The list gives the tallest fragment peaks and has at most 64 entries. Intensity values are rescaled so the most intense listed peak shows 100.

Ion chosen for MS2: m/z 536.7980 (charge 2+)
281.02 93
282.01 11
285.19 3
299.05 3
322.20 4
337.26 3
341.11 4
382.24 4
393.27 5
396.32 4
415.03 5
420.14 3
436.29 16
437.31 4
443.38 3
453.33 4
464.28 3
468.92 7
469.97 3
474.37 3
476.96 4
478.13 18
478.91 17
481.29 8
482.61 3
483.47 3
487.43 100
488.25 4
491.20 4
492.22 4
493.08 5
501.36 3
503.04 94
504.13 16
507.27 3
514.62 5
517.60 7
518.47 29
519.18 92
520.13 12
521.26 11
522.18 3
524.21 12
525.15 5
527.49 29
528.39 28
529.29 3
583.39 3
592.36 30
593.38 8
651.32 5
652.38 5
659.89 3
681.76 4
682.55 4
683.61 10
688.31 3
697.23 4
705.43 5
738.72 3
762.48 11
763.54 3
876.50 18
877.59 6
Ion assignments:
- y9^2, 487.43
- y5, 592.36
- y8, 876.50
- y7, 762.48
- y5+i, 593.38
- b5, 481.29
- y8+i, 877.59
- y6, 705.43
- y3, 393.27
- a7, 652.38
- a5, 453.33
- y2, 322.20
- b5-NH3, 464.28
- y7+i, 763.54
Candidate sequences:
1. VPNGIAQAFR	confident, 99%
PTMs: none | Elemental formula: C48H77N15O13 | Theoretical neutral mass: 1071.5825 Da | Bonds covered: 7 of 9 | Organism: Haloferax volcanii

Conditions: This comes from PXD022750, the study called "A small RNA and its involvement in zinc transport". Sample organism: Haloferax volcanii. Sample details: strain: H66; genotype: wild type; material: cells; extract: cytosolic fraction; medium: Hv-Ca medium with uracil; time: exponential phase (OD650 0.6-0.74). Protein cleavage by trypsin. Mass spectrometer LTQ Orbitrap Velos, fragmentation CID. Low-resolution MS/MS; allow 0.5 m/z on fragment masses.